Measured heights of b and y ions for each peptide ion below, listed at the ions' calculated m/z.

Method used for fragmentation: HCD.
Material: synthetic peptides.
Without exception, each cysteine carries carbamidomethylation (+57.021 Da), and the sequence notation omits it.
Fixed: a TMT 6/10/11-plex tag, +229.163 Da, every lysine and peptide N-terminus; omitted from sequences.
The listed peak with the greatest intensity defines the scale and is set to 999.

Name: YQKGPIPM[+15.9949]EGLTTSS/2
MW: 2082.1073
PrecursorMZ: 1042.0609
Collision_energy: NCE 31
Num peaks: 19
193.082 30 y2
393.234 120 b1
395.177 30 y4
521.292 70 b2
621.884 20 b7^2+
694.325 40 y7
695.402 90 b8^2+
759.923 190 b9^2+
788.434 200 b10^2+
844.976 360 b11^2+
878.550 180 b3
895.500 300 b12^2+
938.414 460 y9
946.024 170 b13^2+
989.540 260 b14^2+
1032.624 30 b5
1145.708 999 b6
1205.572 40 y12
1389.797 20 b8

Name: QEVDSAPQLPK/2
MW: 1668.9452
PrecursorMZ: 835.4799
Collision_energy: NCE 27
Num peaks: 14
358.229 130 b1
376.276 50 y1
473.328 999 y2
487.271 220 b2
701.367 450 b4
788.399 150 b5
811.524 599 y5
859.436 559 b6
882.561 60 y6
969.593 220 y7
1084.547 170 b8
1183.688 50 y9
1197.631 240 b9
1312.731 50 y10

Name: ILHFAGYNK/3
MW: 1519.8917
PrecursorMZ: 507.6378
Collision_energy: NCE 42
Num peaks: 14
297.202 280 b3^2+
343.254 400 b1
370.736 50 b4^2+
376.276 230 y1
406.255 20 b5^2+
434.766 20 b6^2+
456.338 999 b2
490.319 210 y2
593.397 360 b3
653.382 60 y3
710.403 200 y4
740.466 10 b4
781.441 110 y5
928.509 20 y6

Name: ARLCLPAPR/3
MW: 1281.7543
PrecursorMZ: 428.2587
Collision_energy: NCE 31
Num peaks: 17
175.119 210 y1
220.634 160 y4^2+
229.158 130 b2^2+
272.172 100 y2
285.700 50 b3^2+
301.207 10 b1
343.209 90 y3
365.715 130 b4^2+
440.262 999 y4
470.784 250 b6^2+
506.302 749 b7^2+
554.829 60 b8^2+
570.393 60 b3
730.423 10 b4
826.460 120 y7
843.507 40 b5
1011.597 30 b7

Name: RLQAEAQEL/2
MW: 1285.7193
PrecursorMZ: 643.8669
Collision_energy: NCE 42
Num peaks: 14
132.102 360 y1
261.145 20 y2
349.729 100 b4^2+
386.271 170 b1
414.250 999 b5^2+
449.769 310 b6^2+
499.355 90 b2
513.798 360 b7^2+
578.320 60 b8^2+
627.414 60 b3
698.451 50 b4
827.494 290 b5
898.531 140 b6
1026.589 50 b7

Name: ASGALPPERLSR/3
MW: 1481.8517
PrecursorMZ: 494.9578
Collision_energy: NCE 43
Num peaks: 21
175.119 200 y1
262.151 40 y2
266.172 80 y4^2+
301.207 80 b1
375.235 100 y3
379.219 60 y6^2+
388.239 60 b2
427.746 250 y7^2+
445.261 470 b3
484.288 30 y8^2+
516.298 999 b4
531.336 20 y4
548.317 40 y10^2+
554.819 20 b9^2+
591.833 60 y11^2+
611.361 20 b10^2+
629.382 250 b5
654.877 20 b11^2+
660.379 10 y5
757.432 60 y6
854.484 90 y7

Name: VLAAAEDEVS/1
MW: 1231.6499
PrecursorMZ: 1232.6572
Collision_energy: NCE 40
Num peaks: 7
329.239 999 b1
442.323 759 b2
513.360 629 b3
584.397 300 b4
655.434 70 b5
784.477 30 b6
899.504 80 b7

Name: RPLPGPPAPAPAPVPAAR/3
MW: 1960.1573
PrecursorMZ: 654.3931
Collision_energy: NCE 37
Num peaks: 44
175.119 170 y1
193.639 10 b1^2+
207.627 30 y4^2+
246.156 10 y2
257.161 20 y5^2+
298.708 90 b3^2+
305.687 230 y6^2+
341.206 30 y7^2+
347.234 40 b4^2+
375.745 250 b5^2+
386.271 80 b1
389.732 230 y8^2+
414.246 390 y4
424.271 999 b6^2+
472.798 669 b7^2+
508.316 779 b8^2+
513.314 40 y5
556.843 220 b9^2+
592.361 719 b10^2+
596.408 80 b3
606.348 120 y13^2+
610.367 749 y6
640.887 50 b11^2+
676.406 260 b12^2+
681.404 170 y7
683.385 30 y15^2+
724.932 20 b13^2+
750.482 190 b5
774.467 80 b14^2+
778.457 879 y8
847.535 10 b6
849.494 190 y9
858.512 20 b16^2+
894.030 20 b17^2+
944.588 10 b7
946.547 529 y10
1015.625 220 b8
1017.584 110 y11
1114.637 160 y12
1183.715 70 b10
1211.690 20 y13
1268.711 20 y14
1351.805 10 b12
1365.764 10 y15

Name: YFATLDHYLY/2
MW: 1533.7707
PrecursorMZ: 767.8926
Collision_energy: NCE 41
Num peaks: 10
182.081 10 y1
295.165 20 y2
393.234 280 b1
539.282 150 b7^2+
540.302 290 b2
611.339 340 b3
712.387 400 b4
825.471 110 b5
940.498 999 b6
1077.557 10 b7

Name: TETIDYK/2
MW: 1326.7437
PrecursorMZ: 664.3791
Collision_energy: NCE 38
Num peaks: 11
331.218 200 b1
376.276 320 y1
539.339 999 y2
561.308 280 b3
654.366 260 y3
674.392 160 b4
767.450 90 y4
789.419 729 b5
868.498 200 y5
952.482 100 b6
997.540 120 y6

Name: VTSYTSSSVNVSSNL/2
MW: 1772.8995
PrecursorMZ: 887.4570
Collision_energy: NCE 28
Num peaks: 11
246.145 500 y2
333.177 183 y3
420.209 466 y4
680.382 300 b4
781.429 400 b5
868.461 300 b6
955.493 366 b7
1042.525 616 b8
1141.594 782 b9
1255.637 999 b10
1354.705 866 b11

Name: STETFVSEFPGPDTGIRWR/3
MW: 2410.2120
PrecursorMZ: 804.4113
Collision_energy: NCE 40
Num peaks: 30
175.119 380 y1
259.153 20 y3^2+
317.202 200 b1
344.206 50 y5^2+
361.198 150 y2
394.730 649 y6^2+
418.250 100 b2
452.243 20 y7^2+
500.770 70 y8^2+
517.299 40 y3
529.281 60 y9^2+
547.292 390 b3
577.807 360 y10^2+
648.340 939 b4
651.341 130 y11^2+
687.405 40 y5
759.378 50 y13^2+
788.453 250 y6
795.409 999 b5
882.447 30 y15^2+
894.477 350 b6
903.480 30 y7
981.509 330 b7
1000.532 60 y8
1057.554 80 y9
1110.552 290 b8
1119.057 40 b18^2+
1154.607 190 y10
1257.620 50 b9
1301.675 30 y11

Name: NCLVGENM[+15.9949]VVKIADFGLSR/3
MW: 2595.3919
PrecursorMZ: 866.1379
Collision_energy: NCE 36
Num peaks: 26
175.119 182 y1
262.151 45 y2
344.213 136 b1
432.257 45 y4
504.244 159 b2
579.325 999 y5
617.328 250 b3
618.369 91 y9^2+
667.903 91 y10^2+
694.352 68 y6
716.396 340 b4
765.389 136 y7
773.418 91 b5
878.473 136 y8
902.460 159 b6
916.512 23 b12^2+
941.009 23 y15^2+
990.543 23 y16^2+
1009.544 136 b14^2+
1016.503 114 b7
1111.589 45 b16^2+
1163.539 23 b8
1211.647 23 b18^2+
1235.731 114 y9
1334.799 68 y10
1433.868 23 y11

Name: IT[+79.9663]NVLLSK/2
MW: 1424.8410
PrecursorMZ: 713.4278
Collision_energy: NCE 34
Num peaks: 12
343.254 789 b1
376.276 709 y1
463.308 679 y2
524.268 220 b2
576.392 569 y3
638.311 110 b3
689.476 779 y4
737.380 270 b4
788.544 280 y5
850.464 170 b5
902.587 999 y6
963.548 110 b6